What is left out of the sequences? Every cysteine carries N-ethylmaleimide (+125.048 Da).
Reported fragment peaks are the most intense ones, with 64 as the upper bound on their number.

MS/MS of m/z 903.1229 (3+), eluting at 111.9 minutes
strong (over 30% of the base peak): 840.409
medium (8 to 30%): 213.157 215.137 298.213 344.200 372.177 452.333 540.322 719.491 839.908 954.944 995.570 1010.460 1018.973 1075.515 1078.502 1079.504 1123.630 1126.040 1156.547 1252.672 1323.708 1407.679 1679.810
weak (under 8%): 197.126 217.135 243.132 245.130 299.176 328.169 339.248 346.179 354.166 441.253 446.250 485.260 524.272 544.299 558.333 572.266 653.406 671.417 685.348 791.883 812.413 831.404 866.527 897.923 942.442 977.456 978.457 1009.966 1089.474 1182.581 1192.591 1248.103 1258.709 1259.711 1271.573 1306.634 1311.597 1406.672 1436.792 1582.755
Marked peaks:
446.250 → y3
812.413 → y6
1156.547 → y10
1271.573 → y11
1582.755 → y14
791.883 → y14^2+
1679.810 → y15
840.409 → y15^2+
897.923 → y16^2+
954.944 → y17^2+
1018.973 → y18^2+
1075.515 → y19^2+
1126.040 → y20^2+
1182.581 → y21^2+
1248.103 → y22^2+
213.157 → b2
344.200 → b3
558.333 → b5
671.417 → b6
1323.708 → b12
1436.792 → b13
831.404 → y15-H2O^2+
1009.966 → y18-H2O^2+
1010.460 → y18-NH3^2+
540.322 → b5-H2O
653.406 → b6-H2O
328.169 → internal-MLT-H2O
346.179 → internal-MLT
524.272 → internal-PPTLD
Putative peptide: VLMLTLQNDPPTLDTGADDK(+8.01)DQYK(+8.01), very strong, 99%
Mods: a heavy SILAC label on K20 and a heavy SILAC label on K24
Monoisotopic mass: 2706.3393 Da
Precursor mass error: +2.8 ppm
Share of listed intensity explained: 60%
Cleavages seen: 14 of 23
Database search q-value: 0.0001
Precursor neutral mass: 2706.347 Da
Order taken from the database: V1-L2, P11-T12, T15-D18, D19-D21, Q22-K24

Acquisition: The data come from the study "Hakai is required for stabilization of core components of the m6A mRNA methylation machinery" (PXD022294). Source species: Drosophila melanogaster. Protease used: trypsin. Acquisition details: instrument Q Exactive Plus, fragmentation HCD.